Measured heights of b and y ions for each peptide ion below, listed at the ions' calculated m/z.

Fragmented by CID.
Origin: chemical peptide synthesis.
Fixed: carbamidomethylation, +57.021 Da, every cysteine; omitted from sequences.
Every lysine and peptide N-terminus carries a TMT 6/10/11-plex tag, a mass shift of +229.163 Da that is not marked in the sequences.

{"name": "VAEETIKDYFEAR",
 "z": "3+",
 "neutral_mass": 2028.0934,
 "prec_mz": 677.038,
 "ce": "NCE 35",
 "peaks": [[246.156,360,"y2"],[329.239,120,"b1"],[375.199,10,"y3"],[400.276,50,"b2"],[522.267,20,"y4"],[529.318,120,"b3"],[579.311,50,"y7++"],[615.379,210,"b7++"],[635.853,60,"y8++"],[658.361,160,"b4"],[672.892,60,"b8++"],[685.330,470,"y5"],[686.377,280,"y9++"],[750.898,180,"y10++"],[754.424,240,"b9++"],[759.409,60,"b5"],[800.357,50,"y6"],[815.420,60,"y11++"],[827.958,160,"b10++"],[850.938,10,"y12++"],[872.493,40,"b6"],[892.480,1000,"b11++"],[927.998,210,"b12++"],[1629.832,10,"y11"]]}

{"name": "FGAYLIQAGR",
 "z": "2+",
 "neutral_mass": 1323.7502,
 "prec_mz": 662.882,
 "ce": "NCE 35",
 "peaks": [[232.140,20,"y2"],[303.178,50,"y3"],[377.239,250,"b1"],[431.236,90,"y4"],[434.260,220,"b2"],[505.297,360,"b3"],[544.320,180,"y5"],[657.404,60,"y6"],[668.361,490,"b4"],[781.445,1000,"b5"],[820.468,340,"y7"],[891.505,170,"y8"],[894.529,560,"b6"],[948.526,860,"y9"],[1022.587,280,"b7"],[1093.624,130,"b8"],[1150.646,170,"b9"]]}

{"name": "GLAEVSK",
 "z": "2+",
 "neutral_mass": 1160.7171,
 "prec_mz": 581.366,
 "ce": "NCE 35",
 "peaks": [[287.192,180,"b1"],[346.213,20,"y4++"],[376.276,320,"y1"],[381.732,20,"y5++"],[400.276,300,"b2"],[438.274,1000,"y6++"],[463.308,480,"y2"],[471.313,300,"b3"],[562.376,520,"y3"],[600.355,470,"b4"],[691.419,280,"y4"],[699.424,330,"b5"],[762.456,430,"y5"],[786.456,150,"b6"],[875.540,210,"y6"]]}

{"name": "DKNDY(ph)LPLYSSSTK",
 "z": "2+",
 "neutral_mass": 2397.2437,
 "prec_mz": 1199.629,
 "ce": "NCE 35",
 "peaks": [[345.197,30,"b1"],[376.276,100,"y1"],[477.323,60,"y2"],[564.355,90,"y3"],[651.387,80,"y4"],[702.455,120,"b2"],[734.370,20,"y10++"],[738.419,220,"y5"],[749.391,20,"b8++"],[791.884,20,"y11++"],[816.498,140,"b3"],[830.923,20,"b9++"],[874.439,30,"b10++"],[901.483,280,"y6"],[917.955,20,"b11++"],[931.525,640,"b4"],[961.471,40,"b12++"],[1011.995,20,"b13++"],[1014.567,60,"y7"],[1027.534,1000,"y13++"],[1111.620,630,"y8"],[1174.555,60,"b5"],[1224.704,80,"y9"],[1287.639,260,"b6"],[1384.691,20,"b7"],[1467.733,360,"y10"],[1497.776,150,"b8"],[1582.760,80,"y11"],[1660.839,150,"b9"],[1696.803,80,"y12"]]}

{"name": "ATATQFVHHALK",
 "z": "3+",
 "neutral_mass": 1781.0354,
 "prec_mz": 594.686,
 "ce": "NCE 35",
 "peaks": [[301.207,20,"b1"],[349.232,330,"y4++"],[376.276,300,"y1"],[402.255,20,"b2"],[417.761,250,"y5++"],[467.295,30,"y6++"],[473.292,410,"b3"],[489.360,660,"y2"],[540.829,30,"y7++"],[543.301,570,"b8++"],[560.397,1000,"y3"],[574.340,100,"b4"],[611.830,400,"b9++"],[647.349,480,"b10++"],[690.901,30,"y10++"],[697.456,680,"y4"],[702.398,240,"b5"],[703.891,170,"b11++"],[741.425,70,"y11++"],[834.515,170,"y5"],[849.467,280,"b6"],[933.583,20,"y6"],[948.535,620,"b7"],[1085.594,170,"b8"]]}

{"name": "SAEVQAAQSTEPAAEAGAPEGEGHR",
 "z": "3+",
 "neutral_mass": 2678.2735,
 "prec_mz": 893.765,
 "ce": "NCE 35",
 "peaks": [[317.202,10,"b1"],[369.199,130,"y3"],[388.239,20,"b2"],[391.183,40,"y7++"],[455.212,20,"y9++"],[490.731,20,"y10++"],[498.242,20,"y4"],[517.282,220,"b3"],[555.263,150,"y5"],[590.771,60,"y12++"],[616.350,190,"b4"],[674.816,660,"y14++"],[684.306,40,"y6"],[739.337,60,"y15++"],[744.409,300,"b5"],[781.359,1000,"y7"],[789.861,60,"y16++"],[815.446,400,"b6"],[833.377,70,"y17++"],[852.396,160,"y8"],[886.483,200,"b7"],[909.417,470,"y9"],[932.925,30,"y19++"],[968.443,20,"y20++"],[980.454,390,"y10"],[1014.542,370,"b8"],[1032.473,20,"y21++"],[1082.007,20,"y22++"],[1101.574,100,"b9"],[1109.497,260,"y11"],[1180.534,160,"y12"],[1182.047,70,"y24++"],[1202.621,120,"b10"],[1251.571,70,"y13"],[1253.088,90,"b24++"],[1331.664,970,"b11"],[1348.624,930,"y14"],[1477.667,70,"y15"],[1499.754,40,"b13"],[1570.791,30,"b14"],[1578.714,30,"y16"],[1665.746,40,"y17"],[1699.834,10,"b15"],[1770.871,10,"b16"],[1898.929,50,"b18"]]}

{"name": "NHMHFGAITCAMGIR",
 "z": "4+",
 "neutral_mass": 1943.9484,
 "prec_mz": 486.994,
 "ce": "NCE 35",
 "peaks": [[175.119,61,"y1"],[238.636,111,"y4++"],[274.155,71,"y5++"],[288.203,71,"y2"],[345.224,858,"y3"],[354.170,182,"y6++"],[375.189,30,"b4++"],[379.866,51,"b8+++"],[404.694,313,"y7++"],[413.548,576,"b9+++"],[448.724,30,"b5++"],[461.236,727,"y8++"],[466.892,252,"b10+++"],[476.265,748,"y4"],[477.234,222,"b6++"],[481.272,20,"b2"],[490.571,61,"b11+++"],[512.753,101,"b7++"],[525.265,30,"y10++"],[534.251,364,"b12+++"],[534.588,131,"y14+++"],[547.302,667,"y5"],[553.258,222,"b13+++"],[569.295,636,"b8++"],[590.953,71,"b14+++"],[612.313,91,"b3"],[619.819,303,"b9++"],[699.834,182,"b10++"],[707.333,182,"y6"],[735.353,1000,"b11++"],[808.380,30,"y7"],[829.384,20,"b13++"]]}

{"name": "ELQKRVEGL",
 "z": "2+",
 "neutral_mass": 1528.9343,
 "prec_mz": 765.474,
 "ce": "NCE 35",
 "peaks": [[359.213,80,"b1"],[472.297,30,"b2"],[479.310,20,"b4++"],[529.830,40,"y7++"],[557.361,180,"b5++"],[573.336,30,"y5"],[586.372,370,"y8++"],[600.355,40,"b3"],[606.895,130,"b6++"],[671.416,1000,"b7++"],[699.927,250,"b8++"],[930.593,40,"y6"],[957.613,30,"b4"],[1058.652,50,"y7"],[1171.736,90,"y8"]]}

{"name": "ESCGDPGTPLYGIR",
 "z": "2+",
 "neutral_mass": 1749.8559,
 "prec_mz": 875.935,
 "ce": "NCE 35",
 "peaks": [[359.213,20,"b1"],[446.245,10,"b2"],[606.275,10,"b3"],[663.297,20,"b4"],[718.425,40,"y6"],[778.324,1000,"b5"],[973.547,990,"y9"],[1033.446,30,"b8"],[1243.583,10,"b10"],[1392.658,20,"y13"],[1576.751,10,"b13"]]}